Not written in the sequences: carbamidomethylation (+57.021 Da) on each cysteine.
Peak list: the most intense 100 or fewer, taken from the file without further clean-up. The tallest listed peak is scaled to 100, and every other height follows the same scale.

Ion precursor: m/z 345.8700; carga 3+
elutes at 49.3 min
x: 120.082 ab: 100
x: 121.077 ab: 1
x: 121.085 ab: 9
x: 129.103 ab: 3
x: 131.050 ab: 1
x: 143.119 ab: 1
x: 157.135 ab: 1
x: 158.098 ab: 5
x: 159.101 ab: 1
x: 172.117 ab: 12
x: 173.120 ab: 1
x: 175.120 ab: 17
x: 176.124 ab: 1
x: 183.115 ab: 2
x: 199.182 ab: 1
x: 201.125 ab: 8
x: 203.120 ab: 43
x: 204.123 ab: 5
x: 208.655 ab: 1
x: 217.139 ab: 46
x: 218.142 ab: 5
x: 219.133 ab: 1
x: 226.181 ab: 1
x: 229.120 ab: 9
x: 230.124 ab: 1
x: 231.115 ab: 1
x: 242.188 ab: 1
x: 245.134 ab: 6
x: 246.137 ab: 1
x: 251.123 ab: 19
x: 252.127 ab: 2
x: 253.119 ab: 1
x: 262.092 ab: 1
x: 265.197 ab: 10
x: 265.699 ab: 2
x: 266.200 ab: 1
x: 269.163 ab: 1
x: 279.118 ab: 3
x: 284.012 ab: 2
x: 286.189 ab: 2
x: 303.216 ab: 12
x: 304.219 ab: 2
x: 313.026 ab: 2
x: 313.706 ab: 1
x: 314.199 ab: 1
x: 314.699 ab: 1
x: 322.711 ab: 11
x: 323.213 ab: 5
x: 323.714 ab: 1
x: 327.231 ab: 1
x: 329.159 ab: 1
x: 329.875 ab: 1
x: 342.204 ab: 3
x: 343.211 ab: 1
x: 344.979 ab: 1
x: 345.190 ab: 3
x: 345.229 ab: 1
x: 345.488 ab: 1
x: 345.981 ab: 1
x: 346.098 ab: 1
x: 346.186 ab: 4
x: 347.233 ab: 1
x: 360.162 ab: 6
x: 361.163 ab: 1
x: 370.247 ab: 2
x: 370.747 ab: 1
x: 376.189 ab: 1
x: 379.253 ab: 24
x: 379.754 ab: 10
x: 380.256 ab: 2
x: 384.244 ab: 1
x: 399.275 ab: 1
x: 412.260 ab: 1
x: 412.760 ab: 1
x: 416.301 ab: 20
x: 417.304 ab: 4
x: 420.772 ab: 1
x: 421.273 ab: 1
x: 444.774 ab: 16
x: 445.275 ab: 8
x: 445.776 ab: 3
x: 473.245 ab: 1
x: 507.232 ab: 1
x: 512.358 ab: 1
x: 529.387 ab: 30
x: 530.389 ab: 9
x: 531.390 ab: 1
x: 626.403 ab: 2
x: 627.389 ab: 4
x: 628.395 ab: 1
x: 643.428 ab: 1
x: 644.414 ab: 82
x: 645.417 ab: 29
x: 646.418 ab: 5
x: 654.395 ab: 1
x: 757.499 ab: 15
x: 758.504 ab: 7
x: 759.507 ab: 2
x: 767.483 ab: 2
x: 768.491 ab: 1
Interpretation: FMIN(+0.98)LLKR (high, 90%)
Mods: deamidation on N4 | Elemental formula: C48H82N12O11S | Precursor error: -6.3 ppm | Matched intensity: 83% | Protein's organism: Homo sapiens | Residues the ladder does not order: none
Peak labels: immonium F = 120.082 | immonium F iso1 = 121.085 | y1 = 175.120 | y1 iso1 = 176.124 | int IN(+0.98)-28 = 201.125 | y3(2+) = 208.655 | int MI-28 = 217.139 | int MI-28 iso1 = 218.142 | int IN(+0.98) = 229.120 | int IN(+0.98) iso1 = 230.124 | int LK = 242.188 | int MI = 245.134 | int MI iso1 = 246.137 | a2 = 251.123 | a2 iso1 = 252.127 | y4(2+) = 265.197 | y4(2+) iso1 = 265.699 | y4(2+) iso2 = 266.200 | b2 = 279.118 | y2-17 = 286.189 | y2 = 303.216 | y2 iso1 = 304.219 | y5-17(2+) = 314.199 | y5-17(2+) iso1 = 314.699 | y5(2+) = 322.711 | y5(2+) iso1 = 323.213 | y5(2+) iso2 = 323.714 | int IN(+0.98)L = 342.204 | int IN(+0.98)L iso1 = 343.211 | int MIN(+0.98) = 360.162 | int MIN(+0.98) iso1 = 361.163 | y6(2+) = 379.253 | y6(2+) iso1 = 379.754 | y6(2+) iso2 = 380.256 | y3-17 = 399.275 | y3 = 416.301 | y3 iso1 = 417.304 | y7(2+) = 444.774 | y7(2+) iso1 = 445.275 | y7(2+) iso2 = 445.776 | int MIN(+0.98)L = 473.245 | b4 = 507.232 | y4-17 = 512.358 | y4 = 529.387 | y4 iso1 = 530.389 | y4 iso2 = 531.390 | y5-17 = 627.389 | y5-17 iso1 = 628.395 | y5 = 644.414 | y5 iso1 = 645.417 | y5 iso2 = 646.418 | y6 = 757.499 | y6 iso1 = 758.504 | y6 iso2 = 759.507

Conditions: The sample was prepared from Homo sapiens. The sample was digested using trypsin. Acquired with HCD fragmentation.